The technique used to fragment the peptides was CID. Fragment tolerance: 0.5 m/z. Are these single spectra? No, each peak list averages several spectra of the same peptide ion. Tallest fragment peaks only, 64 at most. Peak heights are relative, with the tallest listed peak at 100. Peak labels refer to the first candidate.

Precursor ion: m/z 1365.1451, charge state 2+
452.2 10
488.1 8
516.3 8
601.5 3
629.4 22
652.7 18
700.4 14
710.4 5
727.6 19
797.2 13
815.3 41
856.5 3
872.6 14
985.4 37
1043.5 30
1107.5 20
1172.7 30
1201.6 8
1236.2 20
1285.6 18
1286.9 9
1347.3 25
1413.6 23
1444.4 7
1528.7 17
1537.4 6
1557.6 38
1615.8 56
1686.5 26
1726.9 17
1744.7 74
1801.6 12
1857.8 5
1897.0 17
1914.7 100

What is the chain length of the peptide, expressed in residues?
Residue count: 25.

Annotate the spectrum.
| m/z | ion |
|---|---|
| 1914.7 | y17 |
| 1744.7 | y15 |
| 1615.8 | y14 |
| 815.3 | y7 or b8 |
| 1557.6 | b15 |
| 985.4 | b10 |
| 1172.7 | y10 |
| 1043.5 | y9 |
| 1686.5 | b16 |
| 1413.6 | y12 |
| 629.4 | b6 |
| 1236.2 | y23(2+) |
| 1107.5 | y20(2+) |
| 1285.6 | y11 |
| 1528.7 | y13 |
| 1897.0 | b18-18 or y17-18 |
| 872.6 | b9 or y15(2+) |
| 700.4 | b7 |
| 797.2 | b8-18 or y7-18 |
| 1801.6 | b17 |
| 452.2 | y4 |
| 516.3 | b5 |
| 488.1 | a5 |
| 1201.6 | b12 |
| 1444.4 | b14 |
| 1857.8 | y16 |
| 601.5 | a6 |

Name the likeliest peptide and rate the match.
Q(pyro)FSGLIADGIESDQLEDIYAEAYAK 99%

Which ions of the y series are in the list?
y4, y9, y10, y11, y12, y13, y14, y15, y16, y17, y20 and y23.

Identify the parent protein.
Large ribosomal subunit protein uL18A (rpl501, P52822), residues 222 to 246 (other genes whose proteins hold it: 1).

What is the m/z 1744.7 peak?
Peak at m/z 1744.7, assigned y15: the last 15 residues (ESDQLEDIYAEAYAK), charge 1+.